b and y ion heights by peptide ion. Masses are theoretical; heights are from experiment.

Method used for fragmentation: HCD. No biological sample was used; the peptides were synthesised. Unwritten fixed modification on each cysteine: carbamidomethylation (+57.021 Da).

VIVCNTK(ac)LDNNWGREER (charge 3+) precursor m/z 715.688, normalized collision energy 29
175.119	70	y1
213.160	460	b2
304.162	20	y2
312.228	40	b3
530.750	140	y8++
588.263	40	y9++
644.805	90	y10++
729.858	180	y11++
780.382	100	y12++
837.403	410	y13++
917.418	639	y14++
966.953	999	y15++
1023.495	60	y16++
1060.492	90	y8

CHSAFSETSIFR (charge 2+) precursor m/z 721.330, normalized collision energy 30
175.119	90	y1
298.097	889	b2
322.187	40	y2
385.129	160	b3
456.166	100	b4
603.234	40	b5
623.351	100	y5
641.315	170	y11++
752.394	80	y6
839.426	280	y7
986.494	330	y8
1057.531	360	y9
1144.563	999	y10

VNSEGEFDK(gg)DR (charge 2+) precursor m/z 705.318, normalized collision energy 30
175.119	120	y1
214.119	430	b2
290.146	90	y2
301.151	160	b3
397.693	20	y5++
430.193	30	b4
490.725	70	y7++
532.284	240	y3
555.247	40	y8++
598.763	200	y9++
616.257	20	b6
647.311	310	y4
655.784	160	y10++
794.379	539	y5
923.422	200	y6
980.443	999	y7
1109.486	290	y8
1196.518	659	y9
1310.561	70	y10

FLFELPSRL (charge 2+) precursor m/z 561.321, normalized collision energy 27
261.160	649	b2
293.190	20	y5++
375.235	20	y3
408.228	120	b3
431.245	180	y7++
472.288	929	y4
487.787	20	y8++
495.774	10	b8++
537.271	160	b4
585.372	450	y5
650.355	50	b5
714.414	430	y6
861.483	999	y7
974.567	50	y8